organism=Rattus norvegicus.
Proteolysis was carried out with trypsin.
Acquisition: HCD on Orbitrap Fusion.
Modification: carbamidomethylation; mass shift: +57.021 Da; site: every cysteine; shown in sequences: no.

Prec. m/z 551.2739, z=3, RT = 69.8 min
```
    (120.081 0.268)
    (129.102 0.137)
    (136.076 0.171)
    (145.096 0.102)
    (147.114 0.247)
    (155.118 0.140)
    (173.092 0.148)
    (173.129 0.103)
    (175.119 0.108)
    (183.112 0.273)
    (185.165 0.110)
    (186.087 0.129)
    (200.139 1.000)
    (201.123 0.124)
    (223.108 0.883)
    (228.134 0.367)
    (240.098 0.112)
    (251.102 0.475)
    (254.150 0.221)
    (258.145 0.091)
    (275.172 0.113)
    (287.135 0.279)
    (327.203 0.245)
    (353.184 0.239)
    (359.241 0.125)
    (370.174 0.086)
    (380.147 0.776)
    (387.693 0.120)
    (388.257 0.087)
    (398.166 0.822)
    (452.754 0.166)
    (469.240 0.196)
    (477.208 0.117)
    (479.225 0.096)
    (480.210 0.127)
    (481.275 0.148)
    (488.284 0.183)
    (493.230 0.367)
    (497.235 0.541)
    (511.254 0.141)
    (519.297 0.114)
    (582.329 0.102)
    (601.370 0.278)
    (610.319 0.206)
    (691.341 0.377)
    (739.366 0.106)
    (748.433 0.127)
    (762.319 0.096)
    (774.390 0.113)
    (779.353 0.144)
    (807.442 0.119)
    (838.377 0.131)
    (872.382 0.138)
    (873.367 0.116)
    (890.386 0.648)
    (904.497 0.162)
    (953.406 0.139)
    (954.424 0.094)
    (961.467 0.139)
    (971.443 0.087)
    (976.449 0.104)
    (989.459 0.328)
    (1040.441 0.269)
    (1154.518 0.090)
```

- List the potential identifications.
  NLVTALSDM(+15.99)GDMLQK
Assignment confidence: 99%

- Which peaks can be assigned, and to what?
  y1 147.114 | y2 275.172 | y3 388.257 | y4 519.297 | y6 691.341 | y7 838.377 | y8 953.406 | y8(2+) 477.208 | y9 1040.441 | b2 228.134 | b3 327.203 | b9 961.467 | y1-H2O 129.102 | y2-NH3 258.145 | y9-CH4SO 976.449 | b5-H2O 481.275 | a2 200.139

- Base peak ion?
  The ion at m/z 200.139 is a2, corresponding to the first 2 residues (NL), charge 1+, minus CO.

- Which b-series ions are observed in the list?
  b2, b3 and b9.

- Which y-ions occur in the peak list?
  y1, y2, y3, y4, y6, y7, y8 and y9.

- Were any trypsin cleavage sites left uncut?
  No.